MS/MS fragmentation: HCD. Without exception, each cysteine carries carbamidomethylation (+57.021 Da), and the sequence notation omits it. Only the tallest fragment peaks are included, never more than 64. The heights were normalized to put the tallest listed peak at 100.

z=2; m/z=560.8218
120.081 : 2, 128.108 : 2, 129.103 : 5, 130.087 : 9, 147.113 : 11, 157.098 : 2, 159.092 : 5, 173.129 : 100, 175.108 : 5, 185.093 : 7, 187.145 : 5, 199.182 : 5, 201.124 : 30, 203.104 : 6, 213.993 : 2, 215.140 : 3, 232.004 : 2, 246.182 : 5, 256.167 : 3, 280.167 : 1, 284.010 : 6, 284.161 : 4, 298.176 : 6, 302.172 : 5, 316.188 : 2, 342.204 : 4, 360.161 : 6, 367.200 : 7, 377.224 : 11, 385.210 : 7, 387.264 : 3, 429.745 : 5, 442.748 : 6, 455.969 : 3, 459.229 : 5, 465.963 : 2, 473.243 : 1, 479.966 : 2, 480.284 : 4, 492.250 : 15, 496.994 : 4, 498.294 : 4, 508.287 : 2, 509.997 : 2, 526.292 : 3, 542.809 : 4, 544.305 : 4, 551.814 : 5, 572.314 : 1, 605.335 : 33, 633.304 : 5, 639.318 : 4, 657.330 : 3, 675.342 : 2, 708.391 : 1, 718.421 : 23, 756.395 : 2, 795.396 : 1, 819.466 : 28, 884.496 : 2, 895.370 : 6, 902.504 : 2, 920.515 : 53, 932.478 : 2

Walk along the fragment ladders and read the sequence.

A precursor at m/z 560.8218 with charge 2+ means a neutral mass of 1119.629 Da.

Take water plus a proton (19.018) as the start and read the y series from the C-terminus:
y1 147.113: +128.095 = K
y2 246.182: +99.069 = V
y3 377.224: +131.042 = M
y4 492.250: +115.026 = D
y5 605.335: +113.085 = L/I
y6 718.421: +113.086 = L/I
y7 819.466: +101.045 = T
y8 920.515: +101.049 = T
Going from the last y ion to the whole peptide (MH+): 200.12 = a gap that could be L/I + S, or T + V

The b-ion series, read from the N-terminus, with a start of 1.007 (one proton):
b2 201.124: +200.117 = a gap that could be L/I + S, or T + V
b3 302.172: +101.048 = T

From these steps alone: <gap 200.117>TTLLDMVK. Each L may be isoleucine.

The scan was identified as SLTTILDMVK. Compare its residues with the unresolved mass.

200.117: SL, 200.116 by calculation
Peptide mass: 1119.621 Da (calculated).

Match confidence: very strong
Peak assignments:
129.103,y1-18
130.087,y1-17
147.113,y1
173.129,a2
175.108,internal TT-28
185.093,internal TT-18
187.145,internal LT-28
201.124,b2
203.104,internal TT
215.140,internal LT
246.182,y2
284.161,b3-18
298.176,internal LTT-18
302.172,b3
316.188,internal LTT
342.204,internal ILD
360.161,internal LDM
377.224,y3
385.210,b4-18
459.229,internal LDMV
473.243,internal ILDM
492.250,y4
498.294,b5-18
551.814,p-18^2+
605.335,y5
718.421,y6
819.466,y7
902.504,y8-18
920.515,y8